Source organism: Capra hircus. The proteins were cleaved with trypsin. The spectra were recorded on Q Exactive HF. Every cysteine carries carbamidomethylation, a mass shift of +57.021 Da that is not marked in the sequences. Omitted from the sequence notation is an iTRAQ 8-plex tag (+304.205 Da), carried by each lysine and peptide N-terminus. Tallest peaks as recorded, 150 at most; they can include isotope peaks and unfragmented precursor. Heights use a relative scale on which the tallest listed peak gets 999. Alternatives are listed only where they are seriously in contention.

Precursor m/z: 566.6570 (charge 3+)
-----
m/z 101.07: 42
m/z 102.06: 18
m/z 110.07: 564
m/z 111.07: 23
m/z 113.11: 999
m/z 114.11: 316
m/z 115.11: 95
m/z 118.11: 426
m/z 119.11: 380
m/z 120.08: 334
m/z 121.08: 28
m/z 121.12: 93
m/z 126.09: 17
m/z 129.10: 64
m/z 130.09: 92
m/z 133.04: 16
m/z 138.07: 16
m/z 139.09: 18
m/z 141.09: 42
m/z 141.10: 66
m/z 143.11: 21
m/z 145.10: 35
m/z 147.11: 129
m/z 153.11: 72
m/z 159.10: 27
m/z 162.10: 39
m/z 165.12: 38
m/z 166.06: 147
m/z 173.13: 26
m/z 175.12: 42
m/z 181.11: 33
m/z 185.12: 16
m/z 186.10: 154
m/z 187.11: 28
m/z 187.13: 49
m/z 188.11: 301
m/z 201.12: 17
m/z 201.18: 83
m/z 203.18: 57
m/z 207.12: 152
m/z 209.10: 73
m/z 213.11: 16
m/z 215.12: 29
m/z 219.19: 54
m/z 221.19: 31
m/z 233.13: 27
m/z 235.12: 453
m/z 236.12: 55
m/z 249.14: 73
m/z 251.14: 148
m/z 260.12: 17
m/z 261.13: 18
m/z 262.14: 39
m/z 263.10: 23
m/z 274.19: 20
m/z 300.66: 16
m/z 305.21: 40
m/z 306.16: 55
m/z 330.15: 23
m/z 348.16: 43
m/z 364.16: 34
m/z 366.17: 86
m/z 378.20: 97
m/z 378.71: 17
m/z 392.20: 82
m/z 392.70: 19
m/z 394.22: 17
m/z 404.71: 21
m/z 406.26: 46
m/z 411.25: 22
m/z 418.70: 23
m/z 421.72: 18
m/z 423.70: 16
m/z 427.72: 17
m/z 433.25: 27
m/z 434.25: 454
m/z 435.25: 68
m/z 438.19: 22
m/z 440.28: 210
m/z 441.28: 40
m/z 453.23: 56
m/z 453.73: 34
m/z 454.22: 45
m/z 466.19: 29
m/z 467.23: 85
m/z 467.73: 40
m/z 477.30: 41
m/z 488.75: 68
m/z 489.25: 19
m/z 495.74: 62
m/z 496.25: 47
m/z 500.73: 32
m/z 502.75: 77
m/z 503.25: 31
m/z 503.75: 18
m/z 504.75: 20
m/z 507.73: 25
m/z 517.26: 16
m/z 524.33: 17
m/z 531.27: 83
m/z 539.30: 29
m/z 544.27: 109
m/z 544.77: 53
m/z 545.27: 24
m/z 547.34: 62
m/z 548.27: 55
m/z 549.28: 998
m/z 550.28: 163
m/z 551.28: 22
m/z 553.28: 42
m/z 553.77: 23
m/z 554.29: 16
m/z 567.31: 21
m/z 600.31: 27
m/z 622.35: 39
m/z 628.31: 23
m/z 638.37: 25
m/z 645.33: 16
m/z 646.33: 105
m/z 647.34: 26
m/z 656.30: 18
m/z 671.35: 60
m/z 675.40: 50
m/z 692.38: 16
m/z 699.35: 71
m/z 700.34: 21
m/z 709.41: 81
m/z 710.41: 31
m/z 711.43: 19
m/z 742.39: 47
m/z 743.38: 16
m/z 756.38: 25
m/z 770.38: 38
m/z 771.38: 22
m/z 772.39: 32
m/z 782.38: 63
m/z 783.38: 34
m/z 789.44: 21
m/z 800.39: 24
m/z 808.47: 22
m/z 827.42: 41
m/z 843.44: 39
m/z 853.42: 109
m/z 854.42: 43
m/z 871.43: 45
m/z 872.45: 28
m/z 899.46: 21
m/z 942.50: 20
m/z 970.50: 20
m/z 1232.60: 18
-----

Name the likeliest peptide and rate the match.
{"ELQNTVANLHVR": "high"}

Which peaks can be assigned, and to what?
y1: 175.12
y2: 274.19
y3: 411.25
y4: 524.33
y5: 638.37
y6: 709.41
y7: 808.47
b1: 434.25
b2: 547.34
b3: 675.40
b4: 789.44
y3-NH3: 394.22
y6-NH3: 692.38
a1: 406.26
imm. Q: 101.07
imm. E: 102.06
imm. H: 110.07
whole tag: 305.21
tag reporter: 113.11
tag reporter: 114.11
tag reporter: 115.11
tag reporter: 118.11
tag reporter: 119.11
tag reporter: 121.12
imm. H iso1: 111.07
b1 iso1: 435.25
y6 iso1: 710.41

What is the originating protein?
Secretory carrier-associated membrane protein (SCAMP2, A0A452FJ88), residues 105 to 116.

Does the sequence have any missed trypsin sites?
Missed cleavages: none.

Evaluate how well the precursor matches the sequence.
A theoretical m/z of 566.6582 puts the error at -2.1 ppm.

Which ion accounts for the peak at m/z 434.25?
Ion b1 is the peak at m/z 434.25: the first residue (E), charge 1+.